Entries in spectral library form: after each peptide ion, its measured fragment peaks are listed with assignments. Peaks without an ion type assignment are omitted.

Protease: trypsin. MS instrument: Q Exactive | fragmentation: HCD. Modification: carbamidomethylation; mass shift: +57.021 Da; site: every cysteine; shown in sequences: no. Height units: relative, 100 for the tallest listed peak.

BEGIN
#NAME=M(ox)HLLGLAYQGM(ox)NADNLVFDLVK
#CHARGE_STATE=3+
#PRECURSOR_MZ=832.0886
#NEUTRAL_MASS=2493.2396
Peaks
186.09, 11.3 int(QG) / 205.06, 12.1 int(GM(ox)) / 207.11, 7.9 int(AY-CO)
221.10, 23.5 b2-CH4SO / 230.08, 6.5 int(DN) / 235.11, 7.4 int(AY)
242.15, 8.2 int(GLA) / 246.18, 24.8 y2 / 262.09, 6.8 int(M(ox)N)
263.10, 6.0 int(FD) / 284.20, 7.9 int(LLG) / 285.10, 50.2 b2
292.13, 22.1 int(YQ) / 319.11, 9.7 int(GM(ox)N) / 333.12, 6.8 int(QGM(ox))
334.19, 12.9 b3-CH4SO / 343.16, 8.9 int(DNL) / 349.15, 5.9 int(YQG)
359.27, 20.4 y3 / 362.17, 10.8 int(VFD) / 376.19, 11.9 int(FDL)
390.14, 7.6 int(GM(ox)NA) / 398.19, 59.8 b3 / 442.23, 7.0 int(DNLV)
474.29, 30.3 y4 / 475.26, 9.9 int(LVFD) / 511.27, 28.9 b4
550.78, 15.1 b10(2+) / 568.29, 22.3 b5 / 617.38, 10.6 b6-CH4SO
621.36, 60.4 y5 / 653.38, 14.0 a6 / 681.37, 48.9 b6
688.41, 19.1 b7-CH4SO / 716.84, 5.9 b13(2+) / 720.43, 38.8 y6
724.42, 10.2 a7 / 752.41, 100.0 b7 / 851.48, 8.0 b8-CH4SO
887.48, 8.5 a8 / 915.48, 30.7 b8 / 947.56, 27.2 y8
979.54, 7.0 b9-CH4SO / 1043.54, 16.4 b9 / 1062.58, 51.9 y9
1100.56, 10.7 b10 / 1133.62, 22.0 y10 / 1230.64, 6.6 y11-NH3
1247.67, 28.7 y11 / 1387.72, 15.8 y13-CH4SO / 1451.72, 16.9 y13
END
Posterior probability: 0.99

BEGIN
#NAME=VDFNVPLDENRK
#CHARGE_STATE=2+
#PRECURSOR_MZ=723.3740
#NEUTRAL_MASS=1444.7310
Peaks
120.08, 34.4 imm(F) / 129.10, 3.6 y1-H2O / 147.11, 1.5 y1
186.12, 6.4 int(NV-CO) / 187.11, 4.9 a2 / 214.12, 5.5 int(NV)
215.10, 11.3 b2 / 234.12, 3.7 int(FN-CO) / 235.11, 3.3 int(DF-CO)
262.12, 25.4 int(FN) / 263.10, 3.7 int(DF) / 326.17, 1.2 int(PLD)
361.19, 4.8 int(FNV) / 362.17, 7.6 b3 / 377.15, 12.0 int(DFN)
417.26, 4.7 y3 / 436.24, 8.6 y7(2+) / 448.22, 4.9 a4
458.20, 1.6 b4-H2O / 459.18, 1.5 b4-NH3 / 476.21, 22.0 b4
485.77, 1.8 y8(2+) / 546.30, 9.1 y4 / 547.29, 4.6 a5
575.28, 8.9 b5 / 616.33, 3.6 y10(2+) / 661.33, 4.2 y5
673.84, 1.3 y11(2+) / 725.36, 2.9 int(PLDENR) / 774.41, 3.2 y6
853.45, 3.8 y7-H2O / 854.44, 5.3 y7-NH3 / 871.46, 100.0 y7
970.53, 7.1 y8 / 1067.55, 1.3 y9-NH3 / 1084.58, 5.7 y9
1231.65, 1.5 y10
END
Posterior probability: 0.99

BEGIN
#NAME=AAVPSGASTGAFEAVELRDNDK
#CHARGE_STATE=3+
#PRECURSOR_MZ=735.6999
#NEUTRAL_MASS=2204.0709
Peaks
157.10, 28.1 int(PS-CO) / 171.11, 7.1 int(AV) / 185.09, 29.8 int(PS)
197.13, 28.0 int(VP) / 216.10, 6.4 int(SGA) / 224.10, 13.2 int(PSG-H2O)
242.11, 21.1 int(PSG) / 242.15, 20.8 b3 / 262.14, 5.5 y2
313.15, 29.8 int(PSGA) / 376.18, 13.1 y3 / 400.18, 9.4 int(PSGAS)
491.21, 6.8 y4 / 530.28, 5.3 y9(2+) / 647.31, 11.4 y5
655.32, 52.0 y19(3+) / 668.33, 7.2 y11(2+) / 732.36, 12.5 y13(2+)
732.86, 13.1 y13(2+) 13C / 760.40, 19.4 y6 / 782.88, 14.5 y14(2+)
826.40, 21.7 y15(2+) / 826.90, 27.4 y15(2+) 13C / 861.92, 8.6 y16(2+)
872.41, 5.2 y7-NH3 / 889.44, 29.7 y7 / 890.43, 43.2 y17(2+)
924.94, 8.6 y18-H2O(2+) / 933.95, 58.8 y18(2+) / 973.47, 7.6 y19-H2O(2+)
973.97, 12.5 y19-NH3(2+) / 982.47, 68.4 y19(2+) / 982.97, 100.0 y19(2+) 13C
988.51, 20.0 y8 / 1059.54, 27.0 y9 / 1188.59, 22.0 y10
1318.63, 5.6 y11-NH3 / 1335.66, 25.2 y11 / 1406.69, 8.6 y12
1463.71, 20.3 y13 / 1564.76, 8.8 y14 / 1565.77, 9.8 y14 13C
1651.79, 8.9 y15
END
Posterior probability: 0.99

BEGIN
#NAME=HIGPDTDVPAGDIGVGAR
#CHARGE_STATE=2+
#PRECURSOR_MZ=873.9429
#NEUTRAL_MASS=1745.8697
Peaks
175.12, 5.1 y1 / 213.09, 2.5 int(PD) / 223.16, 100.0 a2
251.15, 72.9 b2 / 270.11, 2.5 int(GPD) / 286.15, 1.6 y3-NH3
290.16, 14.2 b3-H2O / 303.18, 3.4 y3 / 308.17, 8.4 b3
314.13, 1.8 int(PDT) / 341.15, 2.5 int(PAGD) / 371.16, 1.4 int(GPDT)
383.19, 1.5 int(IGPD) / 429.16, 3.8 int(PDTD) / 459.27, 3.7 y5
520.25, 8.0 b5 / 528.23, 1.8 int(PDTDV) / 572.35, 33.4 y6
603.29, 1.4 b6-H2O / 621.30, 1.4 b6 / 718.31, 1.5 b7-H2O
736.33, 9.7 b7 / 744.40, 2.1 y8 / 748.87, 1.5 y16(2+)
749.37, 1.6 y16(2+) 13C / 805.41, 1.9 y17(2+) / 805.92, 2.2 y17(2+) 13C
807.40, 3.1 a8 / 815.44, 1.8 y9 / 817.38, 1.5 b8-H2O
835.39, 10.0 b8 / 864.94, 5.9 parent-H2O(2+) / 895.46, 1.7 y10-NH3
912.49, 52.4 y10 / 1011.56, 27.1 y11 / 1126.59, 7.1 y12
1175.53, 6.0 b12 / 1227.63, 15.6 y13 / 1342.66, 3.1 y14
1439.71, 14.3 y15 / 1478.72, 3.8 y16-H2O / 1496.73, 82.0 y16
1609.82, 7.1 y17
END
Posterior probability: 0.99